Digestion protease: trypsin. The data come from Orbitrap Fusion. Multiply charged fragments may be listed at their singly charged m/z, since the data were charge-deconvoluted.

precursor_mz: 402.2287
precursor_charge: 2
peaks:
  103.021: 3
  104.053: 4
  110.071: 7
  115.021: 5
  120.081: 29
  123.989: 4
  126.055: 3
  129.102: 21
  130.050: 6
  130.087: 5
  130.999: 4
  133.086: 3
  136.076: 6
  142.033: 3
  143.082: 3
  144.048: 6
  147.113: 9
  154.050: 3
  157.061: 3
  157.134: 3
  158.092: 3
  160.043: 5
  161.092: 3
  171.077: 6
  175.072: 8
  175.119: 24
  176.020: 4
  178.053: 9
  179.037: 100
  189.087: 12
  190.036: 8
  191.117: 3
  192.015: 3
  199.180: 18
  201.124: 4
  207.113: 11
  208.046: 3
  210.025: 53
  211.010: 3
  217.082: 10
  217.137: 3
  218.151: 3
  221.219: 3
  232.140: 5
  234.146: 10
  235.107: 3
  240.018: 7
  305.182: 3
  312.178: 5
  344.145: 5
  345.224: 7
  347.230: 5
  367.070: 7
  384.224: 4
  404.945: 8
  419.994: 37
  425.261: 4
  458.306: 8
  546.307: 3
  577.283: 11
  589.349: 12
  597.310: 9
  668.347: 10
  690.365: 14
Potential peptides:
* ILDDLSK (very likely, 90%)
PTMs: none; Molecular formula: C35H62N8O13; Precursor mass error: -1.0 ppm; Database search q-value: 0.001; Precursor neutral mass: 802.443 Da; Order taken from the database: none
Annotation:
  147.113 y1
  234.146 y2
  347.230 y3
  577.283 y5
  690.365 y6
  129.102 y1-H2O
  130.087 y1-NH3
  199.180 a2